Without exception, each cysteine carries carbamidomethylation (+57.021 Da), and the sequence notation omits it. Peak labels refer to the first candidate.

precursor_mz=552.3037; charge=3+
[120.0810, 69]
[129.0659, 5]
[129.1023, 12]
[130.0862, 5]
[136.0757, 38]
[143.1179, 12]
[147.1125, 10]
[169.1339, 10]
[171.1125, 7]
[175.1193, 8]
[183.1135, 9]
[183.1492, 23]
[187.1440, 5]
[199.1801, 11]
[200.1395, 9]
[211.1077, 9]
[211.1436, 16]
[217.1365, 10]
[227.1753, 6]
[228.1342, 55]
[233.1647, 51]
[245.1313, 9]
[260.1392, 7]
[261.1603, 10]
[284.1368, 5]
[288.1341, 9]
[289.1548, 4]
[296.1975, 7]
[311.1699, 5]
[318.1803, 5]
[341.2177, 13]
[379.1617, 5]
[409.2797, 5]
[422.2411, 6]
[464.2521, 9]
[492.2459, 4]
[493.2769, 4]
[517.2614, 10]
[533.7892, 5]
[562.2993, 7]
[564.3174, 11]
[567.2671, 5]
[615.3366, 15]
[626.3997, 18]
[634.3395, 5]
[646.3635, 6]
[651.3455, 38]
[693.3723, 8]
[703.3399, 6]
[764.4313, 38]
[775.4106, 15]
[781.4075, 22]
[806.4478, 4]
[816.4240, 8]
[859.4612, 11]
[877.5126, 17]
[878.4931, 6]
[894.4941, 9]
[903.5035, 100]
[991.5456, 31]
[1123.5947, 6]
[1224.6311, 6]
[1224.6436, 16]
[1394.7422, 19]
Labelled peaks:
  147.11 y1+
  564.32 y4+
  693.37 y5+
  806.45 y6+
  903.50 y7+
  533.79 y8++
  1123.59 y9+
  562.30 y9++
  1224.63 y10+
  1394.74 y12+
  261.16 b2+
  318.18 b3+
  129.10 y1-H2O+
  130.09 y1-NH3+
  233.16 a2+
  120.08 immonium F
  136.08 immonium Y
Top hit: FIGITGYPLENFRK
Certainty: 0.99
Other contenders: n/a
Calculated monoisotopic mass: 1653.8879 Da | Error: +0.8 ppm | From protein: NADP-dependent oxidoreductase domain-containing protein (NEMVEDRAFT_v1g163935, A7RXR1) | Taxon: Nematostella vectensis | Observed mass: 1653.889 Da | Residues the ladder does not order: F1-I2, N11-R13

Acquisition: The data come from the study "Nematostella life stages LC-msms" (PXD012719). Sample species: Nematostella vectensis. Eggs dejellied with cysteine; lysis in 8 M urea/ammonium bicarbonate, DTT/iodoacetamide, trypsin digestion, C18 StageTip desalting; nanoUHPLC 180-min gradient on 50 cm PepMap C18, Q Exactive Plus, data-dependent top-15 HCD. The digesting enzyme was trypsin. The software merged each recognised isotope cluster into one peak at charge 1.